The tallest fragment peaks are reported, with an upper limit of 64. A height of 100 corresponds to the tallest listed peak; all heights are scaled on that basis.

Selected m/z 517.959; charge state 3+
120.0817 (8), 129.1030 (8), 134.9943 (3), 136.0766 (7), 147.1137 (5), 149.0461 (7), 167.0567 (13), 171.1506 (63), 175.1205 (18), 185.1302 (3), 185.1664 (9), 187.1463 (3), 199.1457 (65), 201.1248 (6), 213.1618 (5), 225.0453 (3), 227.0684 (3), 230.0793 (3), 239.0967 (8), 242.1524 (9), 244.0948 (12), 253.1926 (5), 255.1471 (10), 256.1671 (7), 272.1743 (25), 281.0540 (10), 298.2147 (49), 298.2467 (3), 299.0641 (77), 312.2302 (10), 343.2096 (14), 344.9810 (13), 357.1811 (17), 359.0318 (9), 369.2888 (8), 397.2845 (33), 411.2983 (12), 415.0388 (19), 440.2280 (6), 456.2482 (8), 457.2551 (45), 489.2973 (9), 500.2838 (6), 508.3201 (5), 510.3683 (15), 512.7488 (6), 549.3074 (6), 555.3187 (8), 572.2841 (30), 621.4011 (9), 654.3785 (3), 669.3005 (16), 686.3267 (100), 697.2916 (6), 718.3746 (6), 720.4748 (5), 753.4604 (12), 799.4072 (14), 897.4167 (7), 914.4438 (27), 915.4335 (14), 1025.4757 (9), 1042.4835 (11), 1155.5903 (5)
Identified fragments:
175.1205  y1
272.1743  y2
343.2096  y3
457.2551  y4
572.2841  y5
686.3267  y6
799.4072  y7
914.4438  y8
1155.5903  y10
199.1457  b2
298.2147  b3
397.2845  b4
510.3683  b5
753.4604  b7
255.1471  y2-NH3
440.2280  y4-NH3
669.3005  y6-NH3
897.4167  y8-NH3
1025.4757  y9-NH3
512.7488  y9-H2O(2+)
621.4011  b6-NH3
171.1506  a2
369.2888  a4
185.1664  internal VI-CO
213.1618  internal VI
230.0793  internal ND
242.1524  internal IQ
244.0948  internal QD
312.2302  internal VVI
357.1811  internal IQD
411.2983  internal VVVI
456.2482  internal VIQD
Sequence: VVVVIQDINDNAPR, probability 0.99
PTMs: none
Molecular formula: C67H114N20O22
Monoisotopic mass: 1550.8417 Da
Matched intensity: 69%
Source protein: Protocadherin gamma-B1 (PCDHGB1, Q9Y5G3)
Organism: Homo sapiens
Measured neutral mass: 1550.855 Da
Order not shown by the fragments: none

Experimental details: The sample was taken from Homo sapiens. MS2 fragmentation method: HCD.